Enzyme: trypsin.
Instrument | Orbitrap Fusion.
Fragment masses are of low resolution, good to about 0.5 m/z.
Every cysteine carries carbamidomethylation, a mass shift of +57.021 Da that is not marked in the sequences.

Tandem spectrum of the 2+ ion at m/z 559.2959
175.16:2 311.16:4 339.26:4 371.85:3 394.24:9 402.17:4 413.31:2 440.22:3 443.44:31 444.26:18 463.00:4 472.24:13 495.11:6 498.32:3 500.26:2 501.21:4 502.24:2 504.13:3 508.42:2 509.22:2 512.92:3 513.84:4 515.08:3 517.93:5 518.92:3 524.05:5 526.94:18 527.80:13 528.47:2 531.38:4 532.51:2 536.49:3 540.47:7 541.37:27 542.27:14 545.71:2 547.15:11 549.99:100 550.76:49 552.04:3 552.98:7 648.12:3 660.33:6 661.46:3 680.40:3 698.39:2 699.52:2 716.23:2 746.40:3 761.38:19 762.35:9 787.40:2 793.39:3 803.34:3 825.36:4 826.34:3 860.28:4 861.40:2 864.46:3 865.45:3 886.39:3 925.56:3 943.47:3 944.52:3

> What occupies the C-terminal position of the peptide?
Arginine, i.e. R.

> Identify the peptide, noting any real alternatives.
1) VGTVTEEQVR: 0.99

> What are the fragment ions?
y1 at 175.16; b4-18 at 339.26; y3 at 402.17; b5-18 at 440.22; y8-18^2 at 472.24; y4 at 531.38; precursor-18^2 at 549.99; y5 at 660.33; y5 iso1 at 661.46; b7-18 at 698.39; b7 at 716.23; y6 at 761.38; y6 iso1 at 762.35; b9-18 at 925.56; y8-17 at 944.52

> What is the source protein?
Large ribosomal subunit protein uL11c (KP509_03G039700, A0A8T2V3A0), residues 161 to 170.